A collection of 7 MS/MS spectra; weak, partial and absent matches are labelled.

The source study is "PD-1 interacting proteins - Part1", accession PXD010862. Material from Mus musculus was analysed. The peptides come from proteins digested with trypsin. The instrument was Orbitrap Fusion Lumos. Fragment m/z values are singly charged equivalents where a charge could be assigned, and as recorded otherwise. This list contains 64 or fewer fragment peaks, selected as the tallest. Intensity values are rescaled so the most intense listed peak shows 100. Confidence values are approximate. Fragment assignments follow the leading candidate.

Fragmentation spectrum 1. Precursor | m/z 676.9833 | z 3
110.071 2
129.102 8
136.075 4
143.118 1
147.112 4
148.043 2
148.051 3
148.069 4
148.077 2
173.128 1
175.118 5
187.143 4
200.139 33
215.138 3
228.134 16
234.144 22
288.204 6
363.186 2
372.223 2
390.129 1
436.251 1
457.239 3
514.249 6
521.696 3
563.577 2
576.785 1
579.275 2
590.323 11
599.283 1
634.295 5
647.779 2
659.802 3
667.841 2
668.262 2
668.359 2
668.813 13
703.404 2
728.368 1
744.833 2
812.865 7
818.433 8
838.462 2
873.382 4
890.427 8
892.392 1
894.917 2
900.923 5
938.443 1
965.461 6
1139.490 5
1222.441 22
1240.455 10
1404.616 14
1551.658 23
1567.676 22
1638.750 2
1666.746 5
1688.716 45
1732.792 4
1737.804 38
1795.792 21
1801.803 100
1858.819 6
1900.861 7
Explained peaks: y1 +K at 147.11, y2 +S at 234.14, y3 +E at 363.19, y12 at 1551.66, y13 +H at 1688.72, y13(3+) at 563.58, y14 +I at 1801.80, y15 +V at 1900.86, y15(3+) at 634.30, b2 +(cam)-AV at 228.13, b8(2+) at 514.25, b11 +ETM(ox) at 1404.62, b12 +Y at 1567.68, b13 +V at 1666.75, b14 +E at 1795.79, y1-H2O at 129.10, y8-CH4SO at 938.44, y14-CH4SO at 1737.80, y14-H2O(2+) at 892.39, a2 at 200.14, a13 at 1638.75, H immonium at 110.07, Y immonium at 136.08
Peptide call: (cam)-AVIHYRDDETM(ox)YVESK
Reliability: 75%
Also possible: AVIH(cam)YRDDETM(ox)YVESK - 10%
Species: Mus musculus

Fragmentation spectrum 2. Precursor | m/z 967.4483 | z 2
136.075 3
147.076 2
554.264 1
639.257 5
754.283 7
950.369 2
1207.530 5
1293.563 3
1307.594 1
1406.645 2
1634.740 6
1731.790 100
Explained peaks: y11 at 1293.56, y12 +L at 1406.65, y14 +PM at 1634.74, y15 +P at 1731.79, internal PPMLD at 554.26, Y immonium at 136.08
Peptide call: TTPPMLDSDGSFFLYS(fo)K
Reliability: 10%
Also possible: TTPPMLDSDGS(fo)FFLYSK - 10%; TTPPMLDS(fo)DGSFFLYSK - 10%

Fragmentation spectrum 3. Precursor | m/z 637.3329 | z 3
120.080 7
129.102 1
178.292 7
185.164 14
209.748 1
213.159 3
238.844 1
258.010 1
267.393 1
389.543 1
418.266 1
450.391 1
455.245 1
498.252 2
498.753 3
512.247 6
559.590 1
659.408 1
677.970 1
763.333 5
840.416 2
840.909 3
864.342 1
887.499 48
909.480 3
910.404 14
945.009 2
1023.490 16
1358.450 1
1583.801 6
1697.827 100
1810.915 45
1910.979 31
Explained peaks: y4 at 418.27, y6 +LQ at 659.41, y8 +PM at 887.50, y14 at 1697.83, y15 +L at 1810.92, b2 +VL at 213.16, b6 at 763.33, b7 +F at 910.40, b8 +L at 1023.49, b8(2+) at 512.25, y1-H2O at 129.10, y14-H2O(2+) at 840.42, y14-NH3(2+) at 840.91, a2 at 185.16, F immonium at 120.08
Peptide call: VLDFEHFLPMLQTVAK and a sodium ion in place of a proton (+21.982 Da), position not fixed by the fragments
Reliability: 40%

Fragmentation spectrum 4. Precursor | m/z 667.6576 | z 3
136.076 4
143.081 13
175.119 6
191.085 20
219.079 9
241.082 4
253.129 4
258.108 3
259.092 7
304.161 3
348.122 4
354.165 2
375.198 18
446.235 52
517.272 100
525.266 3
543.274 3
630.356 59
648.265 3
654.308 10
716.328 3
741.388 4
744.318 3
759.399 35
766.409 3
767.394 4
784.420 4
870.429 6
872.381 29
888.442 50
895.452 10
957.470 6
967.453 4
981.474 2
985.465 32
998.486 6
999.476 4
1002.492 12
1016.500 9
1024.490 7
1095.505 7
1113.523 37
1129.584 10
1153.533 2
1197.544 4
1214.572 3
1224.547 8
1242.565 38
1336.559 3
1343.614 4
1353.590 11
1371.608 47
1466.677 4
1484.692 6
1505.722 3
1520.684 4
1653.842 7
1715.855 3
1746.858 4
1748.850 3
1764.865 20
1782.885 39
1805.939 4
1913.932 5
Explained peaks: y1 +R at 175.12, y2 +E at 304.16, y3 +A at 375.20, y4 +A at 446.24, y5 +A at 517.27, y6 +L at 630.36, y9 +QED at 1002.49, y17 at 1913.93, y17(2+) at 957.47, b9 at 999.48, b12 +QED at 1371.61, b13 +L at 1484.69, y9-NH3 at 985.47, b9-H2O at 981.47, b12-H2O at 1353.59, b13-H2O at 1466.68, a12 at 1343.61, internal AA at 143.08, internal QE at 258.11
Peptide call: SLEAD(-h2o)LM(ox)QLQEDLAAAER
Reliability: 10%
Also possible: SLE(-h2o)ADLM(ox)QLQDELAAAER - 10%; SLE(-h2o)ADLM(ox)QLQEDLAAAER - 10%; S(-h2o)LEADLM(ox)QLQEDLAAAER - 5%

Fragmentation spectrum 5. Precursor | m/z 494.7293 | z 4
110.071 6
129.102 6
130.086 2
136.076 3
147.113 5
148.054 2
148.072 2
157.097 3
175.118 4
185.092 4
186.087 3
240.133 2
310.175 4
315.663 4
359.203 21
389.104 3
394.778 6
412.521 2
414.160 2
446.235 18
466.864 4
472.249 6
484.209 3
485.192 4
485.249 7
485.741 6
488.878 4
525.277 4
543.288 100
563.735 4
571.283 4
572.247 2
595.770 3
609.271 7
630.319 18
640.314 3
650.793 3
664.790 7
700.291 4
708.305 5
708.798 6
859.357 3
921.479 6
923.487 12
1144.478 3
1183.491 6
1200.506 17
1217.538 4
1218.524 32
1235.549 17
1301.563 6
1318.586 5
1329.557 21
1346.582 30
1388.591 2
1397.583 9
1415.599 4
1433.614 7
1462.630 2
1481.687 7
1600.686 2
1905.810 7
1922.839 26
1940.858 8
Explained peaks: y1 +R at 175.12, y3 +PS at 359.20, y4 +S at 446.24, y5 +P at 543.29, y6 +S at 630.32, y6(2+) at 315.66, b13 at 1218.52, b14 +Q at 1346.58, b15 +S at 1433.61, y5-H2O at 525.28, b12-NH3 at 1144.48, b13-H2O at 1200.51, b14-NH3 at 1329.56, b14-H2O(2+) at 664.79, b15-H2O at 1415.60, b15-H2O(2+) at 708.31, b15-NH3(2+) at 708.80, a14 at 1318.59, internal SP-CO at 157.10, internal SP at 185.09, internal GQ at 186.09, H immonium at 110.07
Peptide call: (fo)-QSLGHGQHGSGSGQSPSPSR
Reliability: 15%
Also possible: QSLGHGQHGSGS(fo)GQSPSPSR - 5%; QS(fo)LGHGQHGSGSGQSPSPSR - 5%; QSLGHGQHGS(fo)GSGQSPSPSR - 5%

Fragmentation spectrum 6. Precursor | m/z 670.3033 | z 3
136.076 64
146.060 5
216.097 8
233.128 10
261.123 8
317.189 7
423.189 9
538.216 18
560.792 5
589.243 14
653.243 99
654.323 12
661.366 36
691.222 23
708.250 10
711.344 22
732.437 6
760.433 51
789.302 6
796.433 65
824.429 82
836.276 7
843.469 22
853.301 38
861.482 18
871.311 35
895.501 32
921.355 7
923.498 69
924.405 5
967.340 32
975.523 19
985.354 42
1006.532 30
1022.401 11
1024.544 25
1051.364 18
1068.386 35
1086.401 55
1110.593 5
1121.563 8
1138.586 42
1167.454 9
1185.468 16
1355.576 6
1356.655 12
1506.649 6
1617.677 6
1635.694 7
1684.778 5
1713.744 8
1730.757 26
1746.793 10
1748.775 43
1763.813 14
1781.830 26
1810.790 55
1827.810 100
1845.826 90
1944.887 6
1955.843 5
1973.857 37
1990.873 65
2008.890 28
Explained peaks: y3 +M(ox)EK at 423.19, y4 +D at 538.22, y5 +D at 653.24, y6 +W(diox) at 871.31, y7 +N at 985.35, y8 +T at 1086.40, y12 at 1506.65, y13 +E at 1635.69, y14 +I at 1748.78, y15 +P at 1845.83, b2 +YP at 261.12, b8 at 923.50, b9 +T at 1024.54, b10 +N at 1138.59, b11 +W(diox) at 1356.66, y5-CH4SO at 589.24, y6-H2O at 853.30, y7-CH4SO at 921.36, y7-H2O at 967.34, y8-CH4SO at 1022.40, y8-H2O at 1068.39, y13-H2O at 1617.68, y14-CH4SO at 1684.78, y14-H2O at 1730.76, y15-CH4SO at 1781.83, y15-H2O at 1827.81, b9-H2O at 1006.53, b10-NH3 at 1121.56, b10-H2O(2+) at 560.79, a2 at 233.13, a8 at 895.50, a10 at 1110.59, p at 2008.89, internal TN at 216.10, Y immonium at 136.08
Peptide call: YPIEHGIITNW(diox)DDM(ox)EK
Reliability: 90%
Modified residues: dioxidation on W11 and oxidation on M14 | Monoisotopic mass: 2007.8884 Da | Error: -0.2 ppm | Backbone bonds with an ion: 10 of 15 | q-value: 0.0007 | Residues the ladder does not order: H5-I8, M14-K16

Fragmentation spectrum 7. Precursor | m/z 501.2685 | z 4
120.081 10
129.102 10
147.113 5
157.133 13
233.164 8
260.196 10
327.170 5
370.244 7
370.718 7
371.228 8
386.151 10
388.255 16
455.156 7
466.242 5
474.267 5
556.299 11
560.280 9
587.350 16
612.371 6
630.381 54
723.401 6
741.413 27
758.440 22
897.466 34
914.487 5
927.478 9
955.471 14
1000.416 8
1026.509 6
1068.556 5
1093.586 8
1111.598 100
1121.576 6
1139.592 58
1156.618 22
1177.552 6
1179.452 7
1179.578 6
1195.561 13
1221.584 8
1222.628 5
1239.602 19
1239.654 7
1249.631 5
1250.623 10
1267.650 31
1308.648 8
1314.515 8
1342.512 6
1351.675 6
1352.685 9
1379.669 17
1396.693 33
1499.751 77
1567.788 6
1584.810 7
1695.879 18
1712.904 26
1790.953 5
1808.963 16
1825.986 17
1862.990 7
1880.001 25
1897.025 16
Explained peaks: none
Peptide call: unidentified